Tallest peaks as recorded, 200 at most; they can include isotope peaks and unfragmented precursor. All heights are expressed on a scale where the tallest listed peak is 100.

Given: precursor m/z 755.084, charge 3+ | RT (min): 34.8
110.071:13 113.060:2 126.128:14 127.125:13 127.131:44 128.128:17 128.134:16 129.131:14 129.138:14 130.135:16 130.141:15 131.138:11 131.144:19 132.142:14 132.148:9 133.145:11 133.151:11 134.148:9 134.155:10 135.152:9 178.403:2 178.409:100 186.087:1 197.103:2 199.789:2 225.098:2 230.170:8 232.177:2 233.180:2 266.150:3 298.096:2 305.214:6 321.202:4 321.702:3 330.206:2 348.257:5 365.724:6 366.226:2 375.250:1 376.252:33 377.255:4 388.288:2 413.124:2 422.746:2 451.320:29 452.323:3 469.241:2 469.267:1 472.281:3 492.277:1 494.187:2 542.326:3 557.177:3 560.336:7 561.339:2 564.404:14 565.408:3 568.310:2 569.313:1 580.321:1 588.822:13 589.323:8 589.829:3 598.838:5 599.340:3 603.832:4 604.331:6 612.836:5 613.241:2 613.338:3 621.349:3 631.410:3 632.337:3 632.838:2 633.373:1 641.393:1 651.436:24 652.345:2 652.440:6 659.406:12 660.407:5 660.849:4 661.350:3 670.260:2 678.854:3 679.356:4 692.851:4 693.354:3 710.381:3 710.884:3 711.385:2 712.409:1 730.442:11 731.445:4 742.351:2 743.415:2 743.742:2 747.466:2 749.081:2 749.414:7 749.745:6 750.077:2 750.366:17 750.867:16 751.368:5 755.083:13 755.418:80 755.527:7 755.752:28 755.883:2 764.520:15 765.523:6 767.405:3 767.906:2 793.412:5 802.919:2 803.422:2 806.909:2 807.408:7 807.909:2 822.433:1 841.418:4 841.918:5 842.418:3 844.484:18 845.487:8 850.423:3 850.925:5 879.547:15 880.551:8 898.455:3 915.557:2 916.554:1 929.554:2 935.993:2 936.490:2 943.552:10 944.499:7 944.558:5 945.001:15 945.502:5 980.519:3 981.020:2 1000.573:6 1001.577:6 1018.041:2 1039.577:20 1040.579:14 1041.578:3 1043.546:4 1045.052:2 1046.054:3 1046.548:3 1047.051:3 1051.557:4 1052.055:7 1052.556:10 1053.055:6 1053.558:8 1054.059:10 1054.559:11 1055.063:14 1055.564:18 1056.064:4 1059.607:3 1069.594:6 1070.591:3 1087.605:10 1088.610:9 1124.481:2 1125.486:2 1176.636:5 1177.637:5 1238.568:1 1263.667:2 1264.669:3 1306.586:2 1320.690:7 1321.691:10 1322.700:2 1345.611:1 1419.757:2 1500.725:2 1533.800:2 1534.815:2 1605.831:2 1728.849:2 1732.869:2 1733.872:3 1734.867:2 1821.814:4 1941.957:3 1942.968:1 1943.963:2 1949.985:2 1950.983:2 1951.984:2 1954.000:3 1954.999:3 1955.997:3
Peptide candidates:
* [TMTpro]-APSVANVGSHC[Carbamidomethyl]DLSLK[TMTpro], very strong, 99%
Modifications: a TMTpro tag on the N-terminus, carbamidomethylation on C11 and a TMTpro tag on K16
Molecular formula: C85[13C]14H165N23[15N]4O30S
Share of listed intensity explained: 64%
Bonds covered: 14 of 15
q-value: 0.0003
Residues the ladder does not order: P2-S3
What each peak is: 451.320: y(1), 564.404: y(2), 651.436: y(3), 764.520: y(4), 879.547: y(5), 1039.577: y(6), 1176.636: y(7), 588.822: y(7)++, 1263.667: y(8), 632.337: y(8)++, 1320.690: y(9), 660.849: y(9)++, 1419.757: y(10), 710.381: y(10)++, 1533.800: y(11), 767.405: y(11)++, 802.919: y(12)++, 944.499: y(15)++, 376.252: b(1), 560.336: b(3), 659.406: b(4), 730.442: b(5), 844.484: b(6), 943.552: b(7), 1000.573: b(8), 1087.605: b(9), 612.836: b(10)++, 692.851: b(11)++, 750.366: b(12)++, 806.909: b(13)++, 850.423: b(14)++, 935.993: y(15)-NH3++, 542.326: b(3)-H2O, 641.393: b(4)-H2O, 1069.594: b(9)-H2O, 603.832: b(10)-H2O++, 841.418: b(14)-H2O++, 898.455: b(15)-NH3++, 348.257: a(1), 631.410: a(4), 915.557: a(7), 1059.607: a(9), 749.081: p-H2O+++, 749.414: p-NH3+++, 755.083: p+++, 186.087: AN internal, 197.103: SH-CO internal, 225.098: SH internal, 298.096: HC[Carbamidomethyl] internal, 413.124: HC[Carbamidomethyl]D internal, 469.241: PSVAN internal, 568.310: PSVANV internal, 110.071: immonium H, 305.214: tag ion, 126.128: reporter, 127.125: reporter, 127.131: reporter, 128.128: reporter, 128.134: reporter, 129.131: reporter, 129.138: reporter, 130.135: reporter, 130.141: reporter, 131.138: reporter, 131.144: reporter, 132.142: reporter, 132.148: reporter, 133.145: reporter, 133.151: reporter, 134.148: reporter, 134.155: reporter, 135.152: reporter, 377.255: b(1) isotope, 452.323: y(1) isotope, 561.339: b(3) isotope, 565.408: y(2) isotope, 569.313: PSVANV internal isotope, 589.323: y(7)++ isotope, 589.829: y(7)++ 2nd isotope, 613.338: b(10)++ isotope, 632.838: y(8)++ isotope, 652.440: y(3) isotope, 660.407: b(4) isotope, 661.350: y(9)++ isotope, 693.354: b(11)++ isotope, 710.884: y(10)++ isotope, 711.385: y(10)++ 2nd isotope, 731.445: b(5) isotope, 749.745: p-NH3+++ isotope, 750.077: p-NH3+++ 2nd isotope, 750.867: b(12)++ isotope, 751.368: b(12)++ 2nd isotope, 765.523: y(4) isotope, 767.906: y(11)++ isotope, 803.422: y(12)++ isotope, 841.918: b(14)-H2O++ isotope, 842.418: b(14)-H2O++ 2nd isotope, 845.487: b(6) isotope, 850.925: b(14)++ isotope, 880.551: y(5) isotope, 916.554: a(7) isotope, 936.490: y(15)-NH3++ isotope, 944.558: b(7) isotope, 945.001: y(15)++ isotope, 945.502: y(15)++ 2nd isotope, 1001.577: b(8) isotope, 1040.579: y(6) isotope, 1041.578: y(6) 2nd isotope, 1070.591: b(9)-H2O isotope, 1088.610: b(9) isotope, 1177.637: y(7) isotope, 1264.669: y(8) isotope, 1321.691: y(9) isotope, 1322.700: y(9) 2nd isotope, 1534.815: y(11) isotope

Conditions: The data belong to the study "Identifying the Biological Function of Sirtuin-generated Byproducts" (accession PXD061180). Sample: Homo sapiens. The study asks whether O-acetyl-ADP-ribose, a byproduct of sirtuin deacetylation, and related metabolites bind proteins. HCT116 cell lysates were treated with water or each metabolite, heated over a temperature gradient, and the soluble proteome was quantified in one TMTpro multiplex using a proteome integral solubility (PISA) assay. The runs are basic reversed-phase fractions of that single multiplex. Sample conditions: strain: HCT116; material: cell lysate; extract: soluble fraction after 48-58 °C heat gradient; multiplexed treatments: water control, O-acetyl-ADP-ribose, ADP-ribose, nicotinamide, NAD, AMP (1 mM each). Protease: trypsin. Acquisition: HCD on Orbitrap Fusion Lumos.